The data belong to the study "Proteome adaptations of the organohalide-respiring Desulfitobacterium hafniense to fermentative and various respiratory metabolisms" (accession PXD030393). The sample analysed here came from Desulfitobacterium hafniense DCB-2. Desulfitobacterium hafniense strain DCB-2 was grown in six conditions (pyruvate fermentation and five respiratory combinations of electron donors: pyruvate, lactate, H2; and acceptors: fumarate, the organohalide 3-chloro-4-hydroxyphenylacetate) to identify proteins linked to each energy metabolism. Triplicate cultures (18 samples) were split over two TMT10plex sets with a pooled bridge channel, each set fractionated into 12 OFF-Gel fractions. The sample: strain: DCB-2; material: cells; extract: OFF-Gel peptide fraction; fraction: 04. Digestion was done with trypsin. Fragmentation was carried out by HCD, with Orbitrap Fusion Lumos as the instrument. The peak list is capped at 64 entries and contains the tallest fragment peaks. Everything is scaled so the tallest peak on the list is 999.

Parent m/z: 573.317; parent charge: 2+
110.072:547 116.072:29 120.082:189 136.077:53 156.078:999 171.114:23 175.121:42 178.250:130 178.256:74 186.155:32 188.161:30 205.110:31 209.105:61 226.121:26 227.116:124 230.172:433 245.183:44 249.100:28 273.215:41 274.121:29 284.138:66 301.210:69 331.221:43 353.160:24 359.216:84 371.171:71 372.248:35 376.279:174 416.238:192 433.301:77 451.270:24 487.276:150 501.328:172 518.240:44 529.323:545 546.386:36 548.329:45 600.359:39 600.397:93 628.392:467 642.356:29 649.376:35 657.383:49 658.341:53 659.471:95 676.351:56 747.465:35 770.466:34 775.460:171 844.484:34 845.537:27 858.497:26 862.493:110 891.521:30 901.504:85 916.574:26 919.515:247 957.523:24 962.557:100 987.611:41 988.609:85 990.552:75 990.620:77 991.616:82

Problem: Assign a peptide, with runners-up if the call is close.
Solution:
1. (+229.16)-EGLVFSGAH	0.99

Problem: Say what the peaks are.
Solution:
y1	156.08
y2	227.12
y3	284.14
y4	371.17
y5	518.24
b1	359.22
b2	416.24
b3	529.32
b4	628.39
b5	775.46
b6	862.49
b7	919.52
b8	990.55
y2-H2O	209.11
y4-H2O	353.16
b6-H2O	844.48
b7-H2O	901.50
a1	331.22
a3	501.33
a4	600.40
a5	747.47
a7	891.52
a8	962.56
int. GL	171.11
Imm-H	110.07
Imm-F	120.08
intact tag	230.17

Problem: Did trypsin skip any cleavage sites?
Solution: Missed cleavages: none.

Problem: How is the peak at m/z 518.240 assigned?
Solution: The m/z 518.240 peak is y5, meaning the last 5 residues (FSGAH), charge 1+.

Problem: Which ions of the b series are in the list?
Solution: b1, b2, b3, b4, b5, b6, b7 and b8.

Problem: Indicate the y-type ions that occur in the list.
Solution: y1, y2, y3, y4 and y5.